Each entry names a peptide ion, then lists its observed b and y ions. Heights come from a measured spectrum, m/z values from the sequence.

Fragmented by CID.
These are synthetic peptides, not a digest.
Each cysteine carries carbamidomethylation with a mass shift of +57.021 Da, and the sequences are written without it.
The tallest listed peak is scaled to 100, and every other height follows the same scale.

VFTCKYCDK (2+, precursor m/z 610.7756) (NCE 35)
247.144 18.0% <b2>
262.140 13.0% <y2>
348.192 7.0% <b3>
422.170 18.0% <y3>
437.183 5.0% <y6++>
480.209 1.0% <b7++>
487.707 100.0% <y7++>
508.222 3.0% <b4>
537.723 2.0% <b8++>
561.241 64.0% <y8++>
585.234 48.0% <y4>
636.317 6.0% <b5>
713.329 23.0% <y5>
799.381 14.0% <b6>
873.359 39.0% <y6>
959.411 10.0% <b7>
974.407 94.0% <y7>
1074.438 23.0% <b8>
1121.475 3.0% <y8>

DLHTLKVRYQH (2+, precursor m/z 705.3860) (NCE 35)
284.135 2.9% <y2>
351.688 4.3% <y5++>
354.706 1.4% <b6++>
366.177 22.9% <b3>
404.240 2.9% <b7++>
415.735 2.9% <y6++>
447.199 11.4% <y3>
467.225 22.9% <b4>
472.277 4.3% <y7++>
482.290 2.9% <b8++>
522.801 15.7% <y8++>
563.822 17.1% <b9++>
580.309 24.3% <b5>
591.331 67.1% <y9++>
603.300 51.4% <y4>
627.851 72.9% <b10++>
647.873 100.0% <y10++>
708.404 1.4% <b6>
807.472 17.1% <b7>
830.463 64.3% <y6>
943.547 42.8% <y7>
963.573 14.3% <b8>
1044.595 48.6% <y8>
1126.637 11.4% <b9>
1181.654 2.9% <y9>
1254.695 44.3% <b10>

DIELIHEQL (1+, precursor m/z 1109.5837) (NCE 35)
358.161 6.0% <b3>
471.245 10.0% <b4>
526.262 50.0% <y4>
584.329 13.0% <b5>
639.346 12.0% <y5>
721.388 38.0% <b6>
752.430 16.0% <y6>
850.430 100.0% <b7>
881.473 11.0% <y7>
978.489 86.0% <b8>
994.557 11.0% <y8>

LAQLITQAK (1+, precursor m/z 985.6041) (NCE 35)
313.187 24.0% <b3>
346.208 8.0% <y3>
426.271 52.0% <b4>
447.256 100.0% <y4>
539.355 36.0% <b5>
560.340 37.0% <y5>
640.403 35.0% <b6>
673.424 38.0% <y6>
768.461 28.0% <b7>
801.483 18.0% <y7>
839.499 61.0% <b8>
872.520 9.0% <y8>